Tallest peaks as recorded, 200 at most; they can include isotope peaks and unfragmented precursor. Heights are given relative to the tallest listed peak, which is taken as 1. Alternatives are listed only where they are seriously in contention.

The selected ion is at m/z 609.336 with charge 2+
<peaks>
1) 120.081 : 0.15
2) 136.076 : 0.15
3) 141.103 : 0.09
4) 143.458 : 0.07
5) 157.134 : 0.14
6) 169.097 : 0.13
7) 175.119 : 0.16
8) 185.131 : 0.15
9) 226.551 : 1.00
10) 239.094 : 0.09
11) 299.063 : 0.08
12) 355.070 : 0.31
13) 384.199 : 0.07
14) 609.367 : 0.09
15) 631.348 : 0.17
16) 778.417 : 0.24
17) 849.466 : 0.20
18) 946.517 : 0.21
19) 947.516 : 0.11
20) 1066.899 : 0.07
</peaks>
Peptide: ALSPAFSNAAIR (prob. 0.99)
PTMs: none; Molecular formula: C54H88N16O16; Calculated monoisotopic mass: 1216.6564 Da; Explained intensity: 47%; Bond coverage: 6 of 11; Measured neutral mass: 1216.657 Da
Peak assignments: y1 +R = 175.119, y6 = 631.348, y7 +F = 778.417, y8 +A = 849.466, y9 +P = 946.517, b2 +AL = 185.131, a2 = 157.134, PA-CO internal = 141.103, PA internal = 169.097, imm F = 120.081, y9 isotope = 947.516

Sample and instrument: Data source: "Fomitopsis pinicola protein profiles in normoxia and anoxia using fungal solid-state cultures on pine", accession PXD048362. Species: Fomitopsis pinicola. Proteins were cut into peptides with trypsin. Instrument of acquisition: Orbitrap Exploris 480.